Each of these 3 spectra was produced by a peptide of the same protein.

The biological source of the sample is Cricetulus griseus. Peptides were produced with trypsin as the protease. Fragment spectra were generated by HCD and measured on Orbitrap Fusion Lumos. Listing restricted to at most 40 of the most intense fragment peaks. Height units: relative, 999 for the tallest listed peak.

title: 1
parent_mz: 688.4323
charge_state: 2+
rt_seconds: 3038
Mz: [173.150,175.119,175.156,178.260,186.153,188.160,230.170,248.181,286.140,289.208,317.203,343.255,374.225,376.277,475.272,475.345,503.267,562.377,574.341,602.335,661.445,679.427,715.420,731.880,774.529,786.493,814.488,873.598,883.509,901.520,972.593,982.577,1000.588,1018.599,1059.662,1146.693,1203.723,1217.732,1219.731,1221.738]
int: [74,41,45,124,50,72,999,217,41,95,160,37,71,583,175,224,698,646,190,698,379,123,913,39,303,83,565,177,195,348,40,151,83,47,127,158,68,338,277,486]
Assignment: (tmt)-SGEVLVSVK(tmt)
Conf.: very high, 99%
Other candidates: none in contention
Ions assigned:
mz,ion
376.277,y1
475.345,y2
562.377,y3
661.445,y4
774.529,y5
873.598,y6
1059.662,y8
317.203,b1
374.225,b2
503.267,b3
602.335,b4
715.420,b5
814.488,b6
901.520,b7
1000.588,b8
883.509,b7-H2O
982.577,b8-H2O
289.208,a1
475.272,a3
574.341,a4
786.493,a6
972.593,a8
679.427,p-H2O^2
286.140,internal GEV
230.170,intact tag

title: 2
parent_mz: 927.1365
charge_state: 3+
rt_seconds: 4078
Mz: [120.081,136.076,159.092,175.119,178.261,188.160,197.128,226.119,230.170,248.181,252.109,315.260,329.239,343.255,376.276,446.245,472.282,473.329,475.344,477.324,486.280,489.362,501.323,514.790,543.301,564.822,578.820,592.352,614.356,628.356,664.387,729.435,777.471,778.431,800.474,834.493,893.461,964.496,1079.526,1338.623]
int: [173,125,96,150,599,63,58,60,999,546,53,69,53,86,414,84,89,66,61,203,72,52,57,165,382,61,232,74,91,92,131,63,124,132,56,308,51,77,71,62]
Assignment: (tmt)-LGTYIGHGGAVWC(cam)VDADWDTK(tmt)
Conf.: very high, 99%
Other candidates: none in contention
Ions assigned:
mz,ion
376.276,y1
477.324,y2
592.352,y3
778.431,y4
893.461,y5
964.496,y6
1079.526,y7
1338.623,y9
343.255,b1
501.323,b3
664.387,b4
777.471,b5
834.493,b6
486.280,b7^2
514.790,b8^2
543.301,b9^2
578.820,b10^2
628.356,b11^2
315.260,a1
473.329,a3
252.109,internal GHG
136.076,imm. Y
159.092,imm. W
230.170,intact tag

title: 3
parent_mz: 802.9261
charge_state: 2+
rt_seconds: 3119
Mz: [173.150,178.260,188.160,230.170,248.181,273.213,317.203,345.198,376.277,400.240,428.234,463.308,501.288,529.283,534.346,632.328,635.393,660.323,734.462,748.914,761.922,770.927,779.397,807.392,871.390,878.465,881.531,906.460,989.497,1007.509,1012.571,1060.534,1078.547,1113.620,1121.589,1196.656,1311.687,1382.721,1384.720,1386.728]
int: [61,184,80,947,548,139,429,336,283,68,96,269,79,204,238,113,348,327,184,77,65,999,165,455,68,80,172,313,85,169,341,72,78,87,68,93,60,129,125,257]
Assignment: (tmt)-DM(ox)TMFVTASK(tmt)
Conf.: very high, 98%
Other candidates: none in contention
Ions assigned:
mz,ion
376.277,y1
463.308,y2
534.346,y3
635.393,y4
734.462,y5
881.531,y6
1012.571,y7
1113.620,y8
345.198,b1
871.390,b5
1196.656,y9-CH4SO
428.234,b2-CH4SO
529.283,b3-CH4SO
660.323,b4-CH4SO
807.392,b5-CH4SO
906.460,b6-CH4SO
1007.509,b7-CH4SO
1078.547,b8-CH4SO
317.203,a1
770.927,p-CH4SO^2
230.170,intact tag

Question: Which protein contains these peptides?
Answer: Eukaryotic translation initiation factor 3 subunit I (Eif3i, A0A8C2MPX7).

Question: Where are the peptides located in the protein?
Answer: LGTYIGHGGAVWCVDADWDTK (54-74), SGEVLVSVK (186-194), DMTMFVTASK (208-217).

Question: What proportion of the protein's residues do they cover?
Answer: Coverage by residue: 40 of 334 (12%).